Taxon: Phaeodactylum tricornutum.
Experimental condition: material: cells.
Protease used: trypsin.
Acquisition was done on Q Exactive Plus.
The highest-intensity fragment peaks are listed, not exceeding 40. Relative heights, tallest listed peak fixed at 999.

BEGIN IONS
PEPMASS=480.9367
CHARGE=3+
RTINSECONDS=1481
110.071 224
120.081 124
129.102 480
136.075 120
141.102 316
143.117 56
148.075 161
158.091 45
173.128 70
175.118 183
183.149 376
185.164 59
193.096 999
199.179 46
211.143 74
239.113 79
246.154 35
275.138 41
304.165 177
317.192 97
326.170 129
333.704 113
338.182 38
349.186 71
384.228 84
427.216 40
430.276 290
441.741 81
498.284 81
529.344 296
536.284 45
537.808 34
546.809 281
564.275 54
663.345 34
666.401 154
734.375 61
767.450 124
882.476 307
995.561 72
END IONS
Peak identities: {"175.118": "y1+", "246.154": "y2+", "317.192": "y3+", "430.276": "y4+", "529.344": "y5+", "666.401": "y6+", "333.704": "y6++", "767.450": "y7+", "384.228": "y7++", "882.476": "y8+", "441.741": "y8++", "995.561": "y9+", "498.284": "y9++", "546.809": "y10++", "349.186": "b2+", "158.091": "y1-NH3+", "537.808": "y10-H2O++", "193.096": "a1+", "183.149": "int PI-CO", "211.143": "int PI", "239.113": "int TH", "326.170": "int PID", "338.182": "int THV", "427.216": "int PIDT", "564.275": "int PIDTH", "663.345": "int PIDTHV", "110.071": "H immonium", "136.075": "Y immonium"}
Sequences that fit:
1. [Carbamidomethyl]-YKPIDTHVIAAR 70%
Precursor neutral mass: 1439.788 Da